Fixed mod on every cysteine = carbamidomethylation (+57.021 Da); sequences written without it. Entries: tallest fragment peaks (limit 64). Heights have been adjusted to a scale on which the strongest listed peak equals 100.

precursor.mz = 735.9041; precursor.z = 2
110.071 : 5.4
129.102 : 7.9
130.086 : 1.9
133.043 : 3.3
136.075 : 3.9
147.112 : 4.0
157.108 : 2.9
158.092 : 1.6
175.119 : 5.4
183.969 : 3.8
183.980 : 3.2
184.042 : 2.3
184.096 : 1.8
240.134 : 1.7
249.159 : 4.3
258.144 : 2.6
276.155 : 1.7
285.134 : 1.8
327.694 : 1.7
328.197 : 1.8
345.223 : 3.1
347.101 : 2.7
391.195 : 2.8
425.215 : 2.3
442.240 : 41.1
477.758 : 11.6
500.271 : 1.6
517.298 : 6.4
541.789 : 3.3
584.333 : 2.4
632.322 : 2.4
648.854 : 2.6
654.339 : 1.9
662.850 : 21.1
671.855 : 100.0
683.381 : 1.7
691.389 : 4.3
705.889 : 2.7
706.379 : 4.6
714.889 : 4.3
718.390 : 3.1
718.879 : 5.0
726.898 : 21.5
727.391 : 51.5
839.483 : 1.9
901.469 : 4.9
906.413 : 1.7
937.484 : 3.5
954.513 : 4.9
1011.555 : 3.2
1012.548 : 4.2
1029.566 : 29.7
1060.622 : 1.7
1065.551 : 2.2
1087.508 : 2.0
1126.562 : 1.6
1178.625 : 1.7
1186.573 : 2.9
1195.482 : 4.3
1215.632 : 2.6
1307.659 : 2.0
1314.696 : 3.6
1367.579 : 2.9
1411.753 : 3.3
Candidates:
  RVADQLRDQLEK	99%
Mods: none; Mass error: -0.9 ppm; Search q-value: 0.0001; Taxon: Homo sapiens; Precursor neutral mass: 1469.794 Da
Fragment annotation: 129.10 [y(1)-H2O]; 130.09 [y(1)-NH3]; 147.11 [y(1)]; 258.14 [y(2)-H2O]; 276.16 [y(2)]; 425.22 [b(4)-NH3]; 442.24 [b(4)]; 477.76 [b(8)++]; 500.27 [y(4)-NH3]; 517.30 [y(4)]; 541.79 [b(9)++]; 632.32 [y(5)]; 654.34 [b(11)-NH3++]; 662.85 [b(11)++]; 683.38 [b(6)]; 726.90 [p-H2O++]; 727.39 [p-NH3++]; 839.48 [b(7)]; 937.48 [b(8)-NH3]; 954.51 [b(8)]; 1011.56 [y(8)-H2O]; 1012.55 [y(8)-NH3]; 1029.57 [y(8)]; 1178.63 [b(10)-NH3]; 1215.63 [y(10)]; 1307.66 [b(11)-NH3]; 1314.70 [y(11)]

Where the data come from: The material is from Homo sapiens. Sample conditions: material: right atrium biopsy; clinical group: mitral valve regurgitation; fraction: 4. The protease here was trypsin. Fragmentation by HCD; spectra measured on Q Exactive.